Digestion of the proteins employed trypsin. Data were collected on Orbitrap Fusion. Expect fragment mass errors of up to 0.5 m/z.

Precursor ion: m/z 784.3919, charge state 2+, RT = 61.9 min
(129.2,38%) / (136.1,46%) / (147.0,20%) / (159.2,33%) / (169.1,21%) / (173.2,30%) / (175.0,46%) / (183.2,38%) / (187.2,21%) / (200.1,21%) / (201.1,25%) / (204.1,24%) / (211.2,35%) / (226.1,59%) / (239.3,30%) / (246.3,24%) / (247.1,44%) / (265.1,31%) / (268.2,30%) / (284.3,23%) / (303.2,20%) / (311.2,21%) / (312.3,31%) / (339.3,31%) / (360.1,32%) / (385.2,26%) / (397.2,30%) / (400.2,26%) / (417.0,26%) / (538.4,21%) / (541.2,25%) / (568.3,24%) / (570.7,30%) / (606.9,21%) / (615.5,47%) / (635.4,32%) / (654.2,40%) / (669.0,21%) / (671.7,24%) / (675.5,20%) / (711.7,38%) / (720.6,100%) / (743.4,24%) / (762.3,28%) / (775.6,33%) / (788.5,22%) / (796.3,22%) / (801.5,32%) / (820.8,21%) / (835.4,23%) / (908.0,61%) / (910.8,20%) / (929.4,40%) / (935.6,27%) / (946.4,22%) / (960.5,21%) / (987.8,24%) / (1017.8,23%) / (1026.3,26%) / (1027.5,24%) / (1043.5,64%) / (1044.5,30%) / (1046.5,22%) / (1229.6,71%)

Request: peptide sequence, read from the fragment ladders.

The precursor m/z of 784.3919 at charge 2+ translates to a neutral mass of 1566.769 Da.

Series: y; read from: C-terminus; start: water plus a proton (19.018):
y1 175.0: +156.0 = R
y2 312.3: +137.3 = H
y? 654.2: +341.9 = a mass that would fit R + W
y? 801.5: +147.3 = F
y? 929.4: +127.9 = K/Q
y? 1043.5: +114.1 = N
y? 1229.6: +186.1 = W
From the last y ion up to MH+: 338.2 = a stretch that the mass alone does not identify

Beginning at a proton (1.007), read the b ions from the N-terminus:
b? 129.2: +128.2 = a mass that would fit K/Q, or A + G
b? 226.1: +96.9 = P
b? 339.3: +113.2 = L/I

Together the steps give [128.2]PLWN(K/Q)F[341.9]HR, with each open stretch written as its mass. Read L as L or I.

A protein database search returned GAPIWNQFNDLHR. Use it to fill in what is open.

128.2: GA, 128.059 by calculation
341.9: NDL, 342.154 by calculation
Its calculated mass is 1566.769 Da, and the precursor gives 1566.769.

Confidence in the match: 99%
Assigned peaks: 129.2 -> b2; 159.2 -> W immonium; 175.0 -> y1; 226.1 -> b3; 311.2 -> a4; 312.3 -> y2; 339.3 -> b4; 615.5 -> y9^2; 654.2 -> y5; 720.6 -> y11^2; 775.6 -> precursor-H2O^2; 801.5 -> y6; 929.4 -> y7; 1043.5 -> y8; 1044.5 -> y8+i; 1229.6 -> y9